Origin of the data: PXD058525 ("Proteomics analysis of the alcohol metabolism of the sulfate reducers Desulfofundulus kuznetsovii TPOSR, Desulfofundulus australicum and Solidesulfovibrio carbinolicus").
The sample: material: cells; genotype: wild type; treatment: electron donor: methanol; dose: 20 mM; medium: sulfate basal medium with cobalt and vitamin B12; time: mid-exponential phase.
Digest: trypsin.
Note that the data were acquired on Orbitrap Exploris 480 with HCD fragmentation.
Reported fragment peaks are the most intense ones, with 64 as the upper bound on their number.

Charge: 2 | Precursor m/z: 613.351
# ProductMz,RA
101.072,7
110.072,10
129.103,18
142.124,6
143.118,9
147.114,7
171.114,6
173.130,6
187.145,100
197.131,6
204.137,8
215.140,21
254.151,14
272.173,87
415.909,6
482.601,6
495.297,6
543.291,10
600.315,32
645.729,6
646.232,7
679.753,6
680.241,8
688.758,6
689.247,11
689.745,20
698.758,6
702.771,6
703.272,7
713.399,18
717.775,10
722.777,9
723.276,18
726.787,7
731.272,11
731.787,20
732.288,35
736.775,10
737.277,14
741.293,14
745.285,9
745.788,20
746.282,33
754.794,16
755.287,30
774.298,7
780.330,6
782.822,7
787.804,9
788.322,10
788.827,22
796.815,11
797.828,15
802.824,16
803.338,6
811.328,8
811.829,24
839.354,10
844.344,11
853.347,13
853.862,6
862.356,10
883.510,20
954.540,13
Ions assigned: 147.114 y1 +K | 204.137 y2 +G | 543.291 y6 | 600.315 y7 +G | 713.399 y8 +I | 883.510 y10 +GL | 954.540 y11 +A | 129.103 y1-18 | 254.151 b3-18 | 495.297 b6-18
Hits:
- GTIAGLIGPNGAGK: 0.85
Chemical formula: C53H92N16O17
Monoisotopic mass: 1224.6826 Da
Backbone bonds with an ion: 7 of 13
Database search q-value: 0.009